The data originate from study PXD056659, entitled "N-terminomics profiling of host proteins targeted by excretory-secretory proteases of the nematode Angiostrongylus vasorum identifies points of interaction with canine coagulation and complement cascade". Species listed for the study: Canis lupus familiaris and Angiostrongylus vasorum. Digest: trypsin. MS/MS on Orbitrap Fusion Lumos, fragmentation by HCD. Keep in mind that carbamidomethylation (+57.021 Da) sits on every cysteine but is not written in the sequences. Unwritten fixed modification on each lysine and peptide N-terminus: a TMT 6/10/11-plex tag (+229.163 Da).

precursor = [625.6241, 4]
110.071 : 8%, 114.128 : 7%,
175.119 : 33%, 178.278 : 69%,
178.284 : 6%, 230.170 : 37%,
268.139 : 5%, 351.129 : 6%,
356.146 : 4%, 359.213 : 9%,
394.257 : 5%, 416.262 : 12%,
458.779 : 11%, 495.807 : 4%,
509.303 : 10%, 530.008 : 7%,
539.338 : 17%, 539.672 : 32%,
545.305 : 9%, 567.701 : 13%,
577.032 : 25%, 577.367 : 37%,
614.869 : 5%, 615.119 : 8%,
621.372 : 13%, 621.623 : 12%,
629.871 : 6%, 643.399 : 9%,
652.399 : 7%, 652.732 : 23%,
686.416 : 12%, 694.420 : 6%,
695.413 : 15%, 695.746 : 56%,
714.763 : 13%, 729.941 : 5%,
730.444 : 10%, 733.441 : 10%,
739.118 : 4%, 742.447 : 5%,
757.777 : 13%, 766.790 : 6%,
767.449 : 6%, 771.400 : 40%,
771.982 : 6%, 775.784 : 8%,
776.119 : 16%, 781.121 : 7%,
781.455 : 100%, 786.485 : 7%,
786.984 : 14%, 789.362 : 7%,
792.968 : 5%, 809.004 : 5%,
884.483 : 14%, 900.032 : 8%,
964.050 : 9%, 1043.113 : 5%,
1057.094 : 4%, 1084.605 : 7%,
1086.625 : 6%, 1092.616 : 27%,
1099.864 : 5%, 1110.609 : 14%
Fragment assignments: y1 +R 175.119 | y3 +IQ 416.262 | y4 +E 545.305 | y6 +PE 771.400 | y7 +L 884.483 | y8++ +K 621.372 | b1 +E 359.213 | b3++ +AK 394.257 | b4++ +E 458.779 | b5++ +T 509.303 | b7++ +LQ 629.871 | b8+++ +K 539.338 | b9+++ +L 577.032 | b11+++ +PE 652.399 | b12+++ +E 695.413 | int. PEE 356.146 | tag ion 230.170 | b8+++ iso1 539.672 | b9+++ iso1 577.367
Hits:
#1 EAKETLQKLPEEIQR	99%
Modified residues: only the fixed ones
Elemental formula: C102[13C]12H194N25[15N]3O33
Monoisotopic mass: 2498.4677 Da
Precursor mass error: -0.2 ppm
Explained intensity: 36%
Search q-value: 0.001
Protein match: alpha-1,2-Mannosidase (MAN1A1, A0A8C0N380)